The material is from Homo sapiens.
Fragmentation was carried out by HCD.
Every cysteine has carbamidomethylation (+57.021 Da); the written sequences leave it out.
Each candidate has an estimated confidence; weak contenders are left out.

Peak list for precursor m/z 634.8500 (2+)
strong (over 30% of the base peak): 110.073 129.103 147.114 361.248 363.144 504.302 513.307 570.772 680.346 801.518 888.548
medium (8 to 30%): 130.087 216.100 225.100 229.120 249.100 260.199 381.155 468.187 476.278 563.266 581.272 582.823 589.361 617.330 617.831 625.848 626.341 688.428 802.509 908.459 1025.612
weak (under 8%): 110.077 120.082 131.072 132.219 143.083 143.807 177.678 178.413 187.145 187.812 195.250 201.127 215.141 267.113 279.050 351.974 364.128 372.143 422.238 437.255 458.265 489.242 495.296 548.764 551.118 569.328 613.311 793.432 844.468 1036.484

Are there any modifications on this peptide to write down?
The answer is no.

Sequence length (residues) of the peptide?
11 amino acid residues.

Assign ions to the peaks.
imm(H) at 110.07; y1-H2O at 129.10; y1-NH3 at 130.09; y1 at 147.11; int. TL-CO at 187.15; int. SL at 201.13; int. TL at 215.14; a2 at 216.10; int. HS at 225.10; int. ID at 229.12; int. EH-H2O at 249.10; y2 at 260.20; int. EH at 267.11; y3 at 361.25; b3-H2O at 363.14; b3-NH3 at 364.13; b3 at 381.16; int. HSLV at 437.26; y4-H2O at 458.27; b4 at 468.19; y4 at 476.28; y9-H2O²⁺ at 504.30; y9²⁺ at 513.31; b5-H2O at 563.27; b5 at 581.27; y5 at 589.36; p-H2O²⁺ at 625.85; p-NH3²⁺ at 626.34; b6 at 680.35; y6 at 688.43; b7 at 793.43; y7 at 801.52; y8 at 888.55; b8 at 908.46; y9 at 1025.61

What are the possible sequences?
NEHSLVIDTLK
Estimated probability: 99%
Lower-ranked matches: n/a

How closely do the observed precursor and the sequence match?
Calc. m/z 634.8459, error +6.5 ppm.